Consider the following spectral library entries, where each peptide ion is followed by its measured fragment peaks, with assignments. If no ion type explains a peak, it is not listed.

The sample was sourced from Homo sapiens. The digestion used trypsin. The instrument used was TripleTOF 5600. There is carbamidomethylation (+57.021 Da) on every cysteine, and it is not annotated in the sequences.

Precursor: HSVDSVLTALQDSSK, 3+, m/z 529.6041
1. 86.10|80 = L/I immonium
2. 110.07|27 = H immonium
3. 225.10|28 = b2+
4. 321.18|22 = y3+
5. 411.21|36 = b8-H2O++
6. 420.22|17 = b8++
7. 436.20|35 = y4+
8. 439.19|24 = b4+
9. 446.73|23 = b9-H2O++
10. 508.22|27 = b5-H2O+
11. 523.61|16 = precursor-H2O+++
12. 523.93|22 = precursor-NH3+++
13. 526.23|27 = b5+
14. 547.24|37 = y5-NH3+
15. 564.26|37 = y5+
16. 607.28|91 = b6-H2O+
17. 625.29|25 = b6+
18. 625.31|100 = b12-NH3++
19. 677.34|41 = b13++
20. 677.35|94 = y6+
21. 716.37|19 = y14-H2O++
22. 720.36|16 = b7-H2O+
23. 738.37|17 = b7+
24. 748.39|17 = y7+
25. 849.43|37 = y8+
26. 910.45|28 = b9+
27. 962.50|20 = y9+
P(correct): 99%

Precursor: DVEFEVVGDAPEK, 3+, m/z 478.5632
1. 84.05|6 = E-H2O immonium
2. 120.08|23 = F immonium
3. 187.11|31 = y3++
4. 215.10|10 = b2+
5. 258.15|10 = y2-H2O+
6. 259.11|9 = internal-EF-H2O
7. 277.12|13 = internal-EF
8. 344.15|14 = b3+
9. 373.21|31 = y3+
10. 406.16|12 = internal-EFE
11. 444.24|33 = y4+
12. 491.20|10 = b4+
13. 559.27|12 = y5+
14. 592.26|11 = a5+
15. 616.29|100 = y6+
16. 620.25|37 = b5+
17. 715.37|24 = y7+
18. 719.33|16 = b6+
19. 814.43|8 = y8+
20. 943.46|7 = y9+
P(correct): 99%

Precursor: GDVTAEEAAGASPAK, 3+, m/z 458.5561
1. 84.08|7 = K-NH3 immonium
2. 102.06|6 = E immonium
3. 129.10|9 = y1-H2O+
4. 130.09|6 = y1-NH3+
5. 147.11|15 = y1+
6. 173.05|6 = b2+
7. 198.09|11 = internal-GAS-H2O
8. 216.10|31 = internal-GAS
9. 272.13|7 = b3+
10. 315.20|34 = y3+
11. 330.13|7 = internal-AEE
12. 355.16|7 = b4-H2O+
13. 402.24|24 = y4+
14. 426.20|10 = b5-H2O+
15. 530.30|100 = y6+
16. 601.31|12 = y13++
17. 601.33|53 = y7+
18. 672.36|11 = y8+
19. 773.33|8 = b8+
20. 801.41|14 = y9+
P(correct): 99%

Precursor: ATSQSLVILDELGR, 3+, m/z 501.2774
1. 86.10|51 = L/I immonium
2. 175.12|12 = y1+
3. 232.14|18 = y2+
4. 345.23|15 = y3+
5. 351.69|13 = y6++
6. 474.26|21 = y4+
7. 570.30|12 = b6-H2O+
8. 589.29|100 = y5+
9. 656.36|13 = y12-H2O++
10. 669.36|27 = b7-H2O+
11. 670.34|15 = b7-NH3+
12. 687.35|28 = b7+
13. 702.37|18 = y6+
14. 800.43|16 = b8+
15. 815.45|37 = y7+
16. 914.54|11 = y8+
P(correct): 99%

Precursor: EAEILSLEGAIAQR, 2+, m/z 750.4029
1. 86.10|72 = L/I immonium
2. 175.12|42 = y1+
3. 330.13|55 = b3+
4. 374.22|31 = y3+
5. 443.22|42 = b4+
6. 615.36|72 = y6+
7. 744.39|28 = y7+
8. 857.50|38 = y8+
9. 944.53|97 = y9+
10. 1057.59|100 = y10+
P(correct): 99%